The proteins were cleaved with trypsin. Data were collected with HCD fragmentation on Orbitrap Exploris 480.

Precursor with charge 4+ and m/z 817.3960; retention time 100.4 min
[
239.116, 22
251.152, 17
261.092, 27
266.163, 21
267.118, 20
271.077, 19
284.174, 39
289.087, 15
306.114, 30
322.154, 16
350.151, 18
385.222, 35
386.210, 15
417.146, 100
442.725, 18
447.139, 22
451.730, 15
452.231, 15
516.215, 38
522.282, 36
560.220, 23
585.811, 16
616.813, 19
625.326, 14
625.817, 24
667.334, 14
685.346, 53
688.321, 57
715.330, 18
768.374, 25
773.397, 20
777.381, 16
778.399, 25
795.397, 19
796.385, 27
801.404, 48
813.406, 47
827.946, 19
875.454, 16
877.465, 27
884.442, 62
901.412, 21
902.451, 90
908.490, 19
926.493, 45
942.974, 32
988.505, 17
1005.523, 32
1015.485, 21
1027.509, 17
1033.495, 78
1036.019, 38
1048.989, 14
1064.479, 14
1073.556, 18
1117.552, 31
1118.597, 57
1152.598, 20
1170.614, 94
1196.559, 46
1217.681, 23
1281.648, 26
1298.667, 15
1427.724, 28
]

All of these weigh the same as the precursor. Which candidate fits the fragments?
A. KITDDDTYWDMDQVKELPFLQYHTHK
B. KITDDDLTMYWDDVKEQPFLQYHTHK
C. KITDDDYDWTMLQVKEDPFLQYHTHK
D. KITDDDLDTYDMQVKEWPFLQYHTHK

The peptide is KITDDDLTMYWDDVKEQPFLQYHTHK (B). Matched b and y ions: 11 for A, 22 for B, 11 for C and 12 for D.

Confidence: 0.99
Annotation:
239.116,int. HT
266.163,y2-H2O+
284.174,y2+
350.151,int. YW
385.222,y3+
417.146,int. WDD
442.725,b8-H2O++
447.139,int. TDDD
451.730,b8++
452.231,b8++ isotope
516.215,int. WDDV
522.282,y4+
585.811,y9++
667.334,y5-H2O+
685.346,y5+
688.321,b6+
795.397,y6-H2O+
796.385,y6-NH3+
801.404,b7+
813.406,y6+
827.946,y13++
884.442,b8-H2O+
902.451,b8+
926.493,y7+
942.974,y15++
1015.485,b9-H2O+
1027.509,y16-NH3++
1033.495,b9+
1036.019,y16++
1048.989,b17++
1073.556,y8+
1117.552,y17++
1152.598,y9-H2O+
1170.614,y9+
1196.559,b10+
1281.648,y10-NH3+
1298.667,y10+
1427.724,y11+